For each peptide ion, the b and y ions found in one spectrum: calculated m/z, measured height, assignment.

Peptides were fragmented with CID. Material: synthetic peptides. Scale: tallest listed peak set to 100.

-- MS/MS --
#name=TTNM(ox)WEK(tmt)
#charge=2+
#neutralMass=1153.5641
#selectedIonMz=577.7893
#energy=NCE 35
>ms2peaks
203.1026,4 = b2+
317.1456,6 = b3+
376.2757,81 = y1+
419.7202,8 = y4++
464.1810,48 = b4+
476.7416,78 = y5++
505.3183,100 = y2+
527.2654,13 = y6++
650.2603,16 = b5+
691.3976,84 = y3+
779.3029,17 = b6+
838.4330,19 = y4+
952.4760,7 = y5+

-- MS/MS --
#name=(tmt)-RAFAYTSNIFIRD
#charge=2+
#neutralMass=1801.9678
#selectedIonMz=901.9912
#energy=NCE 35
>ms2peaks
386.2713,6 = b1+
457.3084,4 = b2+
470.2661,1 = b6++
513.7822,2 = b7++
550.2984,3 = y4+
570.8036,21 = b8++
600.3064,2 = y10++
604.3768,2 = b3+
627.3456,9 = b9++
663.3824,4 = y5+
675.4139,3 = b4+
700.8798,26 = b10++
757.4219,14 = b11++
777.4254,3 = y6+
835.4724,100 = b12++
838.4773,11 = b5+
864.4574,8 = y7+
939.5250,2 = b6+
965.5051,3 = y8+
1026.5570,2 = b7+
1128.5684,4 = y9+
1140.6000,5 = b8+
1199.6055,4 = y10+
1253.6840,6 = b9+
1346.6740,4 = y11+
1400.7524,5 = b10+
1417.7111,11 = y12+
1513.8364,4 = b11+

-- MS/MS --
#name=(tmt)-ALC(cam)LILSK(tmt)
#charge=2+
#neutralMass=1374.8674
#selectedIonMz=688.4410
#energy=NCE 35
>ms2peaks
301.2073,36 = b1+
376.2757,35 = y1+
414.2914,36 = b2+
463.3078,83 = y2+
574.3220,71 = b3+
576.3918,100 = y3+
800.4902,82 = b5+
802.5599,33 = y5+
913.5742,51 = b6+
962.5906,53 = y6+
1000.6063,20 = b7+
1075.6747,38 = y7+

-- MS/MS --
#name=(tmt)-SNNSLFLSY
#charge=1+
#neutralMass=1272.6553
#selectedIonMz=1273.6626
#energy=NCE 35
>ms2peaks
431.2452,3 = b2+
545.2881,9 = b3+
632.3201,24 = b4+
745.4042,50 = b5+
892.4726,100 = b6+
1005.5566,96 = b7+
1092.5887,56 = b8+